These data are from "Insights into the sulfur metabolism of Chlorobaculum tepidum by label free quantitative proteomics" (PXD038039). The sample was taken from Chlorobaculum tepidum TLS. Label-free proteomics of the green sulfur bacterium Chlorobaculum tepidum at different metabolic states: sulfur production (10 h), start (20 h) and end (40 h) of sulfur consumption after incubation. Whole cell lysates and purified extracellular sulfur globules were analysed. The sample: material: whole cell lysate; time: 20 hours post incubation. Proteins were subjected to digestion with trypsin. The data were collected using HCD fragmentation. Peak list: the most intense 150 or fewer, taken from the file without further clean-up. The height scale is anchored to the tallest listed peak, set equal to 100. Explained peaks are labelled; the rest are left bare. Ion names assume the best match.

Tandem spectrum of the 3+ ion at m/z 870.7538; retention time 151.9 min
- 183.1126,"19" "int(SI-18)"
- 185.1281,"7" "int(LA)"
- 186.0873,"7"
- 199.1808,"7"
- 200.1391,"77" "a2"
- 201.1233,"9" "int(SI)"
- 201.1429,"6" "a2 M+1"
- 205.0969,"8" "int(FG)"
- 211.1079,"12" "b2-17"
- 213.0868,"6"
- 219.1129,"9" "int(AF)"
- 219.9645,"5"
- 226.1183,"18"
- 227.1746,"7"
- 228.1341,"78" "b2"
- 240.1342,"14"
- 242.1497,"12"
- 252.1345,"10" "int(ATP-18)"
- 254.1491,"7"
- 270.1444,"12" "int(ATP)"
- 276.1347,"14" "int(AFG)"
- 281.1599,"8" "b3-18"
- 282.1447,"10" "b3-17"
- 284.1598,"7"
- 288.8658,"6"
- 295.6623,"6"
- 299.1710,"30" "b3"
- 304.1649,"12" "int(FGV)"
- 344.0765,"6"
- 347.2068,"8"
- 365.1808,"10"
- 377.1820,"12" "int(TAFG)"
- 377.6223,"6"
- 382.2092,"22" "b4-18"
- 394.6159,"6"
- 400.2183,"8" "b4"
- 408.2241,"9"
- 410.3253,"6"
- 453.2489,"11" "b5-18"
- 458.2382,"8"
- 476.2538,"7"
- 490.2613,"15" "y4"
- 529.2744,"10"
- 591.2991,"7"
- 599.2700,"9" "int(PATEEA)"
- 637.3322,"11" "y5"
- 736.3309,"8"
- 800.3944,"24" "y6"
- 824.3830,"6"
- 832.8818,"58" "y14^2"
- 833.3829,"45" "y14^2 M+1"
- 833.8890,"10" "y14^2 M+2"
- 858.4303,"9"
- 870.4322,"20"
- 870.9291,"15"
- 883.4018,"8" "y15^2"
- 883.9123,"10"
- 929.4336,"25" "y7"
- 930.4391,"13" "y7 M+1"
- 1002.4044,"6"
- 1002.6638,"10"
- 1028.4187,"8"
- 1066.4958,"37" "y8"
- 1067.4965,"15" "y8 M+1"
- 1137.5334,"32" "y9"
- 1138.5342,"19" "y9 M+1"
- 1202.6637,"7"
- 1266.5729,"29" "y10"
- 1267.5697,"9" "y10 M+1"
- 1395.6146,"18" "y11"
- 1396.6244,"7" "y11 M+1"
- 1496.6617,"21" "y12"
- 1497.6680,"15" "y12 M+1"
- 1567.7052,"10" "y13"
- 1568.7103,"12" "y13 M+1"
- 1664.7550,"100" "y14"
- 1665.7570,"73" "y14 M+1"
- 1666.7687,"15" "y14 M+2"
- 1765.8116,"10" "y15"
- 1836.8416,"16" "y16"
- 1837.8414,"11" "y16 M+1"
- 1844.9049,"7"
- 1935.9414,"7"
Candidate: NLATAFGVATPATEEAHEYFSIDR [99%]
Modifications: none
Elemental formula: C116H172N30O39
Cleavages seen: 16 of 23
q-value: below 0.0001
Residues whose order the peaks leave open: N1-L2, A5-V8, S21-R24